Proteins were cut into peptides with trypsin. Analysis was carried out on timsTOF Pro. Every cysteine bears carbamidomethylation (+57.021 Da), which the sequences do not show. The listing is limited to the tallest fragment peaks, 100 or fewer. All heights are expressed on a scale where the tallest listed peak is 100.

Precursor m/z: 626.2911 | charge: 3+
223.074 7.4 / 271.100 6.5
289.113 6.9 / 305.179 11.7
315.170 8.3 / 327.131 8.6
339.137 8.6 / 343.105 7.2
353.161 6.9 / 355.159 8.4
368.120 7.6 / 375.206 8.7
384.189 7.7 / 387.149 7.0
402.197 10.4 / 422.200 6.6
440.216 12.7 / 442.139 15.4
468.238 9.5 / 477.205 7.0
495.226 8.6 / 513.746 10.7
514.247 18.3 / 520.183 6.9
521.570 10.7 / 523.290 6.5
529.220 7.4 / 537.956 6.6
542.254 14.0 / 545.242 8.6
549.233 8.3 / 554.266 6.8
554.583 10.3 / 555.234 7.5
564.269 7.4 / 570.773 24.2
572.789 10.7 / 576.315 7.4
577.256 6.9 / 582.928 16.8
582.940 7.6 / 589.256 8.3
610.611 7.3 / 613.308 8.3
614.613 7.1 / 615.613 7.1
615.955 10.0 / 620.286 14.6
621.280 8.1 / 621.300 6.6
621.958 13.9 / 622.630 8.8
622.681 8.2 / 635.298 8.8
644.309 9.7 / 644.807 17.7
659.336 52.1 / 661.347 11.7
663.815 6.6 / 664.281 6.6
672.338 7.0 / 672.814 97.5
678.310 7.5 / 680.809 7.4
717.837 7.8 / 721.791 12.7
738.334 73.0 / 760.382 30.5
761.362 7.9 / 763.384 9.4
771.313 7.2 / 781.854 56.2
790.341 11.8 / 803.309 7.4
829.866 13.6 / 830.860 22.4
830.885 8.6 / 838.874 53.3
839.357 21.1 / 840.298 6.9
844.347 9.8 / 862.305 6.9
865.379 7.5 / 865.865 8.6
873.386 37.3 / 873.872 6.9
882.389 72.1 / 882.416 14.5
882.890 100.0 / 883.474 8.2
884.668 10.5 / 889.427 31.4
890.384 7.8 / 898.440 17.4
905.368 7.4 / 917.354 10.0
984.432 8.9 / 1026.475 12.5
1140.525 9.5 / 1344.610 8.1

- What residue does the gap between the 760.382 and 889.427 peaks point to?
  Subtraction gives 129.045, which matches the residue mass of glutamate (E) (129.043).

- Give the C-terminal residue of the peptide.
  Lysine, K.

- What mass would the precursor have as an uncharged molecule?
  The expression (m/z − 1.00728) × 3 evaluates to 1875.851 Da.

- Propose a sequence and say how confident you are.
  LSNSMGFGGHETPEQSAK 99%

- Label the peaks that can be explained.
  289.113 = SNS internal | 305.179 = y3 | 315.170 = b3 | 355.159 = PEQ internal | 384.189 = b4-H2O | 402.197 = b4 | 513.746 = y9²⁺ | 521.570 = y15³⁺ | 542.254 = y10²⁺ | 570.773 = y11²⁺ | 620.286 = p-H2O³⁺ | 635.298 = y12-H2O²⁺ | 644.309 = y12²⁺ | 659.336 = y6 | 663.815 = y13-H2O²⁺ | 672.814 = y13²⁺ | 738.334 = y14²⁺ | 760.382 = y7 | 781.854 = y15²⁺ | 829.866 = y16-H2O²⁺ | 838.874 = y16²⁺ | 865.865 = b17²⁺ | 873.386 = y17-H2O²⁺ | 873.872 = y17-NH3²⁺ | 882.389 = y17²⁺ | 882.890 = y17²⁺ iso1 | 889.427 = y8 | 1026.475 = y9 | 1140.525 = y11 | 1344.610 = y13